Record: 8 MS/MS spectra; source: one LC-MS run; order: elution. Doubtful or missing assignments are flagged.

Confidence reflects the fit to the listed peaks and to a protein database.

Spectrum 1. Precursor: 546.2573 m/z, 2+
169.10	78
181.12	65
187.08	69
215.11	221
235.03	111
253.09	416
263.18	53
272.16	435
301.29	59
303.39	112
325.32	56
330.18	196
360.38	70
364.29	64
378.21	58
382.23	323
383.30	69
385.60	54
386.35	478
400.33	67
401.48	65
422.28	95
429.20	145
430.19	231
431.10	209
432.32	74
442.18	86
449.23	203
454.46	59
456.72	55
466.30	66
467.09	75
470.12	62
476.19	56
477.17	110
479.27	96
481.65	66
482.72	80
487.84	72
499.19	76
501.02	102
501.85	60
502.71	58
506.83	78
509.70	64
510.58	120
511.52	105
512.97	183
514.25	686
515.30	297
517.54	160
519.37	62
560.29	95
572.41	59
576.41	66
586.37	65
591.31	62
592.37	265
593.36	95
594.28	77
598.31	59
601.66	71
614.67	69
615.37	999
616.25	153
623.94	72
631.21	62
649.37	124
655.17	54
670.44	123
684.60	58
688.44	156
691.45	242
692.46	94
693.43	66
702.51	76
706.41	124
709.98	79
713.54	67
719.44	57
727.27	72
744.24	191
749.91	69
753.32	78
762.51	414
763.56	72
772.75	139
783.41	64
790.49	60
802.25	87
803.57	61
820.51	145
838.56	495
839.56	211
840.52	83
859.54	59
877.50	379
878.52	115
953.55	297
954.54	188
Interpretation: VN[Deamidated]DFTQNPR - 0.98
Modified residues: deamidation on N2; Elemental formula: C46H70N14O17; Calculated mass: 1090.5043 Da; Precursor mass error: -3.9 ppm; Bonds covered: 6 of 8; Observed mass: 1090.500 Da
Ion assignments:
187.08 → a2
215.11 → b2
272.16 → y2
330.18 → b3
386.35 → y3
477.17 → b4
514.25 → y4
515.30 → y4 M+1
560.29 → b5-H2O
598.31 → y5-NH3
615.37 → y5
616.25 → y5 M+1
688.44 → b6-H2O
706.41 → b6
762.51 → y6
763.56 → y6 M+1
802.25 → b7-H2O
820.51 → b7
859.54 → y7-H2O
877.50 → y7
878.52 → y7 M+1

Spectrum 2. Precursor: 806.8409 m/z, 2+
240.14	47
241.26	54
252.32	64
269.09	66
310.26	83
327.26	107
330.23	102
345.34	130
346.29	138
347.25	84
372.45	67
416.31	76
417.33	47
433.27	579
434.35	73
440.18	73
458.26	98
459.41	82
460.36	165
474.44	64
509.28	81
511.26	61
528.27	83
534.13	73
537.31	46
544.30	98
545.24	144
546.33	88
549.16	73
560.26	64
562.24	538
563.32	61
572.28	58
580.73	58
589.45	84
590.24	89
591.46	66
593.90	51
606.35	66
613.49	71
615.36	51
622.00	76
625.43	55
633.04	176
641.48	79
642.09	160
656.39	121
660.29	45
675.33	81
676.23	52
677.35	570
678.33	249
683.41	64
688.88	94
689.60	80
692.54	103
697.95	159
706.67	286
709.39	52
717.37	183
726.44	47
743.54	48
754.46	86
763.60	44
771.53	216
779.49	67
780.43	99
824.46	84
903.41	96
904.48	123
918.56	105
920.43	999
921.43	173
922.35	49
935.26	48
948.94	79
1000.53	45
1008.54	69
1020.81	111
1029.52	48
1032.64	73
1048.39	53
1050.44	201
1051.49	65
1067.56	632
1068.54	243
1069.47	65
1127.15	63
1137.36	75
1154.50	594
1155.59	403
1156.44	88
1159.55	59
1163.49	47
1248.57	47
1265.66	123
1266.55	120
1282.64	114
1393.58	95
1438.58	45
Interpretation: SIEQSFDQDESGN[Deamidated]R - 0.30 / SIEQSFDQ[Deamidated]DESGNR - 0.25 / SIEQSFDQDESGNR via the M+1 peak - 0.25 / SIEQ[Deamidated]SFDQDESGNR - 0.10
Observed mass: 1611.667 Da
Ion assignments for the leading candidate:
330.23 → b3
416.31 → y4-H2O
440.18 → b4-H2O
458.26 → b4
528.27 → b5-NH3
545.24 → b5
660.29 → y6-H2O
675.33 → b6-NH3
692.54 → b6
763.60 → y13++
779.49 → a7
903.41 → y8-H2O
904.48 → y8-NH3
918.56 → b8-NH3
1050.44 → b9
1137.36 → y10-H2O
1248.57 → b11-H2O
1438.58 → b13

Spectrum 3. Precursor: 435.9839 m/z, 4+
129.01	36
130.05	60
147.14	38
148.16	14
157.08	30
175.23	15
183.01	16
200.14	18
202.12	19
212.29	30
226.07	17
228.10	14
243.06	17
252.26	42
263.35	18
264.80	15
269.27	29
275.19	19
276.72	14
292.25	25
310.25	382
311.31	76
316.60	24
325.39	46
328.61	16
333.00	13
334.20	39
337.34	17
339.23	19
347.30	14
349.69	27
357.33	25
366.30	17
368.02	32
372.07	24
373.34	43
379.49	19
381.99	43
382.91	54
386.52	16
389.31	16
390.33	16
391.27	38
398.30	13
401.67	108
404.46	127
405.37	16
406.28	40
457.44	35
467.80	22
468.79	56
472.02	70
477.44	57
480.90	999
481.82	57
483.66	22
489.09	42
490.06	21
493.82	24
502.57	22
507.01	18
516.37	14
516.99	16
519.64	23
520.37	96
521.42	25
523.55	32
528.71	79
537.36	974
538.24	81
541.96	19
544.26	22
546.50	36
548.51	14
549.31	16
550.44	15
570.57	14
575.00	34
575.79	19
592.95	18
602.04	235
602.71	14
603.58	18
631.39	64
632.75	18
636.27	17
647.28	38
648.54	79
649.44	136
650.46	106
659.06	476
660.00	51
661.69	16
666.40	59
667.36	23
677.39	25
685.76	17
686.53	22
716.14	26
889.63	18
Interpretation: KIFPESVC[Carbamidomethyl]EINIYK via the M+1 peak - 0.99
Modified residues: carbamidomethylation on C8; Elemental formula: C80H126N18O23S; Calculated mass: 1738.8964 Da; Bonds covered: 6 of 13; Observed mass: 1739.906 Da (M+1 peak)
Ion assignments:
147.14 → y1
310.25 → y2
401.67 → b7++
480.90 → b8++
537.36 → y4
538.24 → y4 M+1
602.04 → b10++
659.06 → b11++

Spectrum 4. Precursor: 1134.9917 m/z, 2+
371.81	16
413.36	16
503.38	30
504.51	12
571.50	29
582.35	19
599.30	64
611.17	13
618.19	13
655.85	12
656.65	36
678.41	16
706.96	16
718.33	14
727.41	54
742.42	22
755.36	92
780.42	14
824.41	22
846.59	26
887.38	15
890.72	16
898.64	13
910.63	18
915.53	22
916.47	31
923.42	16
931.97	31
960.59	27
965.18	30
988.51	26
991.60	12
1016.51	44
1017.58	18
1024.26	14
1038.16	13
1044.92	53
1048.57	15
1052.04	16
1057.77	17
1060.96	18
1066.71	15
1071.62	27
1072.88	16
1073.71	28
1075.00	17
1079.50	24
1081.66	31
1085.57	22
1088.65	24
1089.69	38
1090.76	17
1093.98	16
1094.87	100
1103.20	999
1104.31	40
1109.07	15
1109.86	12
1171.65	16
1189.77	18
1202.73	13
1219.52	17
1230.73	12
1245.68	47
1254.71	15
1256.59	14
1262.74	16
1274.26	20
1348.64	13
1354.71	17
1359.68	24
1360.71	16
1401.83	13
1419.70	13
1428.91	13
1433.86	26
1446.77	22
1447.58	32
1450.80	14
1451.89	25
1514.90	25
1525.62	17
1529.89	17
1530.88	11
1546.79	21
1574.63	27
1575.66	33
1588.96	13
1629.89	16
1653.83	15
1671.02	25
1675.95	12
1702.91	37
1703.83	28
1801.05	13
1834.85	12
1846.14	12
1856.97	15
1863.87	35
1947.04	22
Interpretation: C[Pyro-carbamidomethyl]LRGEGVC[Carbamidomethyl]TTQNSQQC[Carbamidomethyl]M[Oxidation]LK - 0.70
Observed mass: 2267.969 Da
Ion assignments:
571.50 → a5
599.30 → b5
727.41 → a7
755.36 → b7
915.53 → b8
988.51 → a9
1016.51 → b9
1017.58 → b9 M+1
1089.69 → a10
1245.68 → b11
1359.68 → b12
1360.71 → b12 M+1
1446.77 → b13
1514.90 → y12
1546.79 → a14
1574.63 → b14
1575.66 → b14 M+1
1671.02 → y14
1702.91 → b15
1703.83 → b15 M+1

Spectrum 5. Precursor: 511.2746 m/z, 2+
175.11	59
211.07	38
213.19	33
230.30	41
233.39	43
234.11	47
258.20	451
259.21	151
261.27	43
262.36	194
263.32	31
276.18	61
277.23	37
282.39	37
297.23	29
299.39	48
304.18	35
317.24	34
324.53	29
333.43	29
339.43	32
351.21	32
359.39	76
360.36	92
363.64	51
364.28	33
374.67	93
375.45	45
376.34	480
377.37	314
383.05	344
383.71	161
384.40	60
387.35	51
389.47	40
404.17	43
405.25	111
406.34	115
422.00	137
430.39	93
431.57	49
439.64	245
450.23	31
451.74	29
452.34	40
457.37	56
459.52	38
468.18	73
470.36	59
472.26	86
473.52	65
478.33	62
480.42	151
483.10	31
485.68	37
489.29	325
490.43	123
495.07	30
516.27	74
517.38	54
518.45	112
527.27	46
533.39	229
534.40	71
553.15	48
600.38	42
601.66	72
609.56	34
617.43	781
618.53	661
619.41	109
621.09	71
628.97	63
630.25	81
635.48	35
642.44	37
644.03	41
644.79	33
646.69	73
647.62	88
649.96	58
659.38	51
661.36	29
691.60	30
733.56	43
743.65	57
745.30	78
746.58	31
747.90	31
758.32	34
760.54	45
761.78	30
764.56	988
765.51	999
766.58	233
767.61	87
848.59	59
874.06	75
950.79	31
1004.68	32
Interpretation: SGIFQINSR - 0.99
Modified residues: none; Elemental formula: C44H72N14O14; Calculated mass: 1020.5352 Da; Precursor mass error: -0.6 ppm; Bonds covered: 7 of 8; Observed mass: 1020.535 Da; Specificity: one end was not made by the enzyme
Ion assignments:
175.11 → y1
230.30 → a3
258.20 → b3
262.36 → y2
376.34 → y3
383.05 → y6++
387.35 → b4-H2O
405.25 → b4
430.39 → y7-H2O++
439.64 → y7++
472.26 → y4-NH3
489.29 → y4
490.43 → y4 M+1
533.39 → b5
534.40 → b5 M+1
617.43 → y5
746.58 → y6-H2O
760.54 → b7
764.56 → y6

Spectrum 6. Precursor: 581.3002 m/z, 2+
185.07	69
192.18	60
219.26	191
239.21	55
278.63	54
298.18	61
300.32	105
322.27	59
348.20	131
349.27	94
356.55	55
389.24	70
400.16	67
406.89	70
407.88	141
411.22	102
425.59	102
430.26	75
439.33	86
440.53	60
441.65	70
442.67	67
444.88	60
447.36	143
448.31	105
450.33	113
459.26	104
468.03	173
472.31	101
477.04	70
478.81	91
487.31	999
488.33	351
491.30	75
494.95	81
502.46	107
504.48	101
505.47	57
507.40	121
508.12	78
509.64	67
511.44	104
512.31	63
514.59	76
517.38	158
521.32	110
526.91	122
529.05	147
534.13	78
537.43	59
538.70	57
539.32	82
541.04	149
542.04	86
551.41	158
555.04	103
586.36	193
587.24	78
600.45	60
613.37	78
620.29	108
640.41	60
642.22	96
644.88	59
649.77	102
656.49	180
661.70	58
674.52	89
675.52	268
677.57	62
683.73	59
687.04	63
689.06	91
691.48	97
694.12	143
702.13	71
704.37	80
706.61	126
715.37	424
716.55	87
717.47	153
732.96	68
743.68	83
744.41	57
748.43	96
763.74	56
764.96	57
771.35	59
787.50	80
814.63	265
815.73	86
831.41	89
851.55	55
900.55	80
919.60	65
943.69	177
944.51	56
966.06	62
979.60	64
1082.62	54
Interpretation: AFEVQ[Deamidated]VPAGSR - 0.95
Modified residues: deamidation on Q5; Elemental formula: C51H80N14O17; Calculated mass: 1160.5826 Da; Precursor mass error: +2.8 ppm; Bonds covered: 6 of 10; Observed mass: 1160.586 Da
Ion assignments:
219.26 → b2
348.20 → b3
407.88 → y8++
447.36 → b4
487.31 → y5
488.33 → y5 M+1
586.36 → y6
587.24 → y6 M+1
675.52 → b6
715.37 → y7
716.55 → y7 M+1
814.63 → y8
815.73 → y8 M+1
900.55 → b9
943.69 → y9
944.51 → y9 M+1

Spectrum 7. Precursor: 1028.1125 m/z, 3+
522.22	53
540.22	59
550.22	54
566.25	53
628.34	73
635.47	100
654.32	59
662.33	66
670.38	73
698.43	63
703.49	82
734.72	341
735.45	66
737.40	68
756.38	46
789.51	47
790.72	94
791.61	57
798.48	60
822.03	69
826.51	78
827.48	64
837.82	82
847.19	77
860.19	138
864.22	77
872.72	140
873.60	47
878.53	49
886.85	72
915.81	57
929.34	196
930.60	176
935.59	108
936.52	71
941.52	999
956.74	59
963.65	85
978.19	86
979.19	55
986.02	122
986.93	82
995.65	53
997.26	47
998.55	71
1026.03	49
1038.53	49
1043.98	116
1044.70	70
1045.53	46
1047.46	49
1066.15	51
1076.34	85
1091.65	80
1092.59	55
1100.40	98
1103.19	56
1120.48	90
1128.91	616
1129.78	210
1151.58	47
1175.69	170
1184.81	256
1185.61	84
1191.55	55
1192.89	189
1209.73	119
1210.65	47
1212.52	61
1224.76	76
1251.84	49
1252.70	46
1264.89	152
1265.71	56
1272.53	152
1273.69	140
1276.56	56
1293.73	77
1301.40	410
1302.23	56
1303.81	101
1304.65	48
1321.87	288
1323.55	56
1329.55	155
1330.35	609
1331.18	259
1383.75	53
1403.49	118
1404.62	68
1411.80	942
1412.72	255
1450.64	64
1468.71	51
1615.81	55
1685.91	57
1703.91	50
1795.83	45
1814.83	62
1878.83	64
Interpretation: FIYGGC[Carbamidomethyl]QGNNNNFQSEN[Deamidated]VC[Carbamidomethyl]KDIC[Carbamidomethyl]SQK - 0.60 / FIYGGC[Carbamidomethyl]QGNN[Deamidated]NNFQSENVC[Carbamidomethyl]KDIC[Carbamidomethyl]SQK - 0.10 / FIYGGC[Carbamidomethyl]QGNNNNFQSENVC[Carbamidomethyl]KDIC[Carbamidomethyl]SQK via the M+1 peak - 0.05 / FIYGGC[Carbamidomethyl]QGN[Deamidated]NNNFQSENVC[Carbamidomethyl]KDIC[Carbamidomethyl]SQK - 0.05
Observed mass: 3081.316 Da
Ion assignments for the leading candidate:
522.22 → y4
635.47 → y5
698.43 → b6
734.72 → b13-H2O++ or y12++
826.51 → b7
872.72 → y14++
878.53 → y7
929.34 → y15++
941.52 → y24+++
1038.53 → y8
1100.40 → y18++
1128.91 → y19++
1192.89 → y20++
1301.40 → y22++
1330.35 → y23++
1411.80 → y24++
1450.64 → y12-H2O

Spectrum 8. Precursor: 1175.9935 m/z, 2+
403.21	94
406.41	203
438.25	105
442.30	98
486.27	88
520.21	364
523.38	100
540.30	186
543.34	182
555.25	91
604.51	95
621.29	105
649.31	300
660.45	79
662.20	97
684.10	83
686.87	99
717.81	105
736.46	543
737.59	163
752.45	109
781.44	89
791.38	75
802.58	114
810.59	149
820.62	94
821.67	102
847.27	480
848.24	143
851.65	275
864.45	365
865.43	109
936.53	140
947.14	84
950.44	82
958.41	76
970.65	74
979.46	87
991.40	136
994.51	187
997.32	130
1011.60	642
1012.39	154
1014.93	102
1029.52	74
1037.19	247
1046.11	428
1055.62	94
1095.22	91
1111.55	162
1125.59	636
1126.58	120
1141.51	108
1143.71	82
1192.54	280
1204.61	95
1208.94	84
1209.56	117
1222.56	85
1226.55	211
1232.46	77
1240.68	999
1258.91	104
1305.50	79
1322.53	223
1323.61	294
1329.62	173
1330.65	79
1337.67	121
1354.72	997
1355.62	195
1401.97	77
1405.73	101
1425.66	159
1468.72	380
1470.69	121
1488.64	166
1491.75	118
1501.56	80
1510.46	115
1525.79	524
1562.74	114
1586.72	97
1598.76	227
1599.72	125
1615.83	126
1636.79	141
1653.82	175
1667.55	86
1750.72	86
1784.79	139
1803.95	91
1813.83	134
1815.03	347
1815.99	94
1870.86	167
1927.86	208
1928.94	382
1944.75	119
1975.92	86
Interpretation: FIYGGC[Carbamidomethyl]QGNNN[Deamidated]NFQSENVC[Carbamidomethyl]K - 0.95
Modified residues: carbamidomethylation on C6, deamidation on N11 and carbamidomethylation on C19; Elemental formula: C98H143N29O35S2; Calculated mass: 2349.9743 Da; Precursor mass error: -0.8 ppm; Bonds covered: 15 of 19; Observed mass: 2349.972 Da
Ion assignments:
406.41 → y3 or b3-H2O
520.21 → y4
649.31 → y5
736.46 → y6
737.59 → y6 M+1
864.45 → y7
979.46 → b9-H2O
994.51 → y8-NH3
1011.60 → y8
1046.11 → y18++
1111.55 → b10
1125.59 → y9
1126.58 → y9 M+1
1209.56 → b11-NH3
1226.55 → b11
1240.68 → y10
1322.53 → b12-H2O
1323.61 → b12-NH3
1337.67 → y11-NH3
1354.72 → y11
1355.62 → y11 M+1
1468.72 → y12
1470.69 → b13-NH3
1525.79 → y13
1598.76 → b14-NH3
1599.72 → b14-NH3 M+1
1615.83 → b14
1636.79 → y14-NH3
1653.82 → y14
1813.83 → y15
1870.86 → y16
1927.86 → y17

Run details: The sample originates from Sus scrofa domesticus. The sample: strain: Pietrain; material: epididymal spermatozoa; health: mature fertile; fraction: gel band 17; extract: SDS extraction, SDS-PAGE in-gel tryptic digest. Proteins were proteolysed with trypsin. Run on LTQ Orbitrap Velos, fragmented with CID. Fragments were measured at unit resolution, so match them within 0.5 m/z.